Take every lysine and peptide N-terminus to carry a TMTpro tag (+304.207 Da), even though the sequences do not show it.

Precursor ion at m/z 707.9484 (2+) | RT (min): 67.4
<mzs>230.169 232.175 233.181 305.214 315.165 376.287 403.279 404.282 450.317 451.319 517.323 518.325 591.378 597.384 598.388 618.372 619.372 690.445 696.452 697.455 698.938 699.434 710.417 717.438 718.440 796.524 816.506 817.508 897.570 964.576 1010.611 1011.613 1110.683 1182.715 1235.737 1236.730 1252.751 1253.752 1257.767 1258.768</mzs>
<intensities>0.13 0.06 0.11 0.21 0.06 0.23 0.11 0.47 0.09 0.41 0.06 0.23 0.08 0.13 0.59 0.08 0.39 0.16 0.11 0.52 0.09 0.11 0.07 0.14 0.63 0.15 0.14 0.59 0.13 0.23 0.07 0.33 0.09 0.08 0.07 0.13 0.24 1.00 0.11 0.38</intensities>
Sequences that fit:
* VNTVVFK, 0.99
Modified residues: only the fixed ones | Theoretical neutral mass: 1413.8841 Da | Explained intensity: 62% | From protein: Large ribosomal subunit protein bL31B (rpmE2, Q6MRL0) | Residues: 9-15 | Organism: Bdellovibrio bacteriovorus | Precursor neutral mass: 1413.882 Da | Stretches of unproven order: none
Fragment matches: whole tag at 305.214, internal-NTV at 315.165, a1 at 376.287, b1 at 404.282, y1 at 451.319, b2 at 518.325, a3 at 591.378, y2 at 598.388, b3 at 619.372, a4 at 690.445, y3 at 697.455, prec-H2O(2+) at 698.938, prec-NH3(2+) at 699.434, b4 at 718.440, y4 at 796.524, b5 at 817.508, y5 at 897.570, b6 at 964.576, y6 at 1011.613

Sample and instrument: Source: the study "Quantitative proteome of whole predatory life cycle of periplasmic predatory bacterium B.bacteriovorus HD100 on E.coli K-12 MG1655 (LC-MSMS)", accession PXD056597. Source species: Bdellovibrio bacteriovorus HD100. Conditions of this sample: strain: HD100 and K-12 MG1655; material: cell pellet; genotype: wild type; medium: Ca/HEPES buffer. For digestion, trypsin was used. Acquired on Orbitrap Fusion Lumos.